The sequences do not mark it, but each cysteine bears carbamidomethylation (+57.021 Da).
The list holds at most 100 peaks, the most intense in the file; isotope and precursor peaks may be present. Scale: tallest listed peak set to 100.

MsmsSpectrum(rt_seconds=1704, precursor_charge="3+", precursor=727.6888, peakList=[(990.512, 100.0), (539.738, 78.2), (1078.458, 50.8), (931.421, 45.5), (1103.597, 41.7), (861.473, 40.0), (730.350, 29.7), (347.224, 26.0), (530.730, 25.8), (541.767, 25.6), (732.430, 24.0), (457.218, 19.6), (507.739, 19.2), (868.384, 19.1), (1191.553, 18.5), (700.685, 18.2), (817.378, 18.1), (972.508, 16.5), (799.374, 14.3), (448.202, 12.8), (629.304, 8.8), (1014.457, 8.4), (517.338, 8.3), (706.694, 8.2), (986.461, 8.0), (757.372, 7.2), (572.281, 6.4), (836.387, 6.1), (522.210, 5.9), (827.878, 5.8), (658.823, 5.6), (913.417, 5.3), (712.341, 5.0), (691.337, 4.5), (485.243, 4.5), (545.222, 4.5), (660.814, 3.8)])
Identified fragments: 990.51 y9, 539.74 b10(2+), 1078.46 b10, 931.42 b9, 1103.60 y10, 861.47 y8, 730.35 b7, 347.22 y3, 530.73 b10-18(2+), 732.43 y7, 457.22 b9-18(2+), 868.38 b16(2+), 1191.55 b11, 817.38 b8, 972.51 y9-18, 799.37 b8-18, 629.30 b6, 1014.46 b10-64, 517.34 y5, 572.28 b5, 913.42 b9-18, 712.34 b7-18, 485.24 b4
Ranking:
- RVDNSGTSNM[Oxidation]IEESQAVISK (almost certain)
Mods: oxidation on M10 | Elemental formula: C87H149N27O36S | Mass error: +3.0 ppm | Bonds covered: 13 of 19 | Residues whose order the peaks leave open: R1-N4, S14-Q15, I18-K20

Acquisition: The sample originates from Arabidopsis thaliana. Sample details: strain: Col-0; time: 2.5 weeks growth; medium: soil, 16 hour photoperiod. Proteolytic enzyme: trypsin. MS instrument: Q Exactive.